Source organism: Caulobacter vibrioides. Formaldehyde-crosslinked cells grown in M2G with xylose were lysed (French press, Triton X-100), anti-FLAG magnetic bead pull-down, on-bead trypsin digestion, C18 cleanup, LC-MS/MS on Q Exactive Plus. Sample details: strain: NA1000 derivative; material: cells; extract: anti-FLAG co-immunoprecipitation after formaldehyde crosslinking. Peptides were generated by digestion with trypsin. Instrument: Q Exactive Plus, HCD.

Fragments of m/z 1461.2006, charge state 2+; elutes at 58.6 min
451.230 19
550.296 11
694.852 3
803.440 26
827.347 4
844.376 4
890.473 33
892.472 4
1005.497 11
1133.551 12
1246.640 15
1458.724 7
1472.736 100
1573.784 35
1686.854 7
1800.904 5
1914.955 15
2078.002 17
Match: unidentified